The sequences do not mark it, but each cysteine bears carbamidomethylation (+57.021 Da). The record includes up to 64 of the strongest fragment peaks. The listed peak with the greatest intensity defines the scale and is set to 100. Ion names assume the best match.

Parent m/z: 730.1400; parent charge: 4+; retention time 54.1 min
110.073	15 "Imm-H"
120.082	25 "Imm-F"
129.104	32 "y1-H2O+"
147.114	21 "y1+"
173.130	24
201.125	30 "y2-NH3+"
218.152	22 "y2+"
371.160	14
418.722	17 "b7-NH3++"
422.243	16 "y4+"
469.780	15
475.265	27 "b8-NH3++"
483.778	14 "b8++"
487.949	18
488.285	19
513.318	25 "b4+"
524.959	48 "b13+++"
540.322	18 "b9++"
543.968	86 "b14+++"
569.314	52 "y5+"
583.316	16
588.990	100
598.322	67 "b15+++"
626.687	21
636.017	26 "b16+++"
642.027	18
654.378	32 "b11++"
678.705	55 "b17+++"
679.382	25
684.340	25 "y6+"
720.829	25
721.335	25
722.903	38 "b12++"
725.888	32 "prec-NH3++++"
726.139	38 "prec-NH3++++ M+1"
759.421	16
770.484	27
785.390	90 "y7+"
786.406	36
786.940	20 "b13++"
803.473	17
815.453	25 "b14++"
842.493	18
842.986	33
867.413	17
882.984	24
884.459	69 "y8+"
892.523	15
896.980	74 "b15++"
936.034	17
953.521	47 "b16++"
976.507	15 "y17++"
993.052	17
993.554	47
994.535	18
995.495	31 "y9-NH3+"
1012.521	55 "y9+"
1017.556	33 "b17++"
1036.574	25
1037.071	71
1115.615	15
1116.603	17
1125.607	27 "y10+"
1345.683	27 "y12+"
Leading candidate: RDLKPENLLIDHQGYIQVTDFGFAK [almost certain, 99%]
Modifications: none; Precursor mass error: +6.0 ppm; Backbone bonds with an ion: 16 of 24; Residues the ladder does not order: R1-K4, P5-L8, I10-D11, G22-F23

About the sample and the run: The biological material was derived from Homo sapiens. Tandem mass spectra were obtained by HCD.